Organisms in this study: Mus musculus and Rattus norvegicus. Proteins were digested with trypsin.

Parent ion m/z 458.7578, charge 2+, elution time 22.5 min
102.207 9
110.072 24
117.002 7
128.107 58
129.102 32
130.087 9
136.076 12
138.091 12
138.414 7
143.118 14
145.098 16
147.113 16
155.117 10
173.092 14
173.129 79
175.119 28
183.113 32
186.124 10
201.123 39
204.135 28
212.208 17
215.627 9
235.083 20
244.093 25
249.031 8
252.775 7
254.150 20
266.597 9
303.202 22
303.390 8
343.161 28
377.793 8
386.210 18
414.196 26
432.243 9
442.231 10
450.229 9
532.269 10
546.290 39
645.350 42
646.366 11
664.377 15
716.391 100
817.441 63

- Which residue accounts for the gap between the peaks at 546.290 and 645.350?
  The difference is 99.060, which corresponds to valine (V), residue mass 99.068.

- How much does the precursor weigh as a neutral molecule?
  M = (m/z − 1.00728) × 2 = 915.501 Da.

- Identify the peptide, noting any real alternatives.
  VTAVNEVGK - confident, 99%

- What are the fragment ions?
  129.102 y(1)-H2O, 130.087 y(1)-NH3, 145.098 int. TA-CO, 147.113 y(1), 173.092 int. TA, 173.129 a(2), 183.113 b(2)-H2O, 186.124 y(2)-H2O, 201.123 b(2), 204.135 y(2), 244.093 int. NE, 254.150 b(3)-H2O, 303.202 y(3), 343.161 int. VNE, 414.196 int. AVNE, 432.243 y(4), 442.231 int. VNEV, 546.290 y(5), 645.350 y(6), 716.391 y(7), 817.441 y(8)

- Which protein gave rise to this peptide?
  Neural cell adhesion molecule L1-like protein (Chl1, M0RC17, Rattus norvegicus), residues 701 to 709; it is shared, with other genes numbering 1.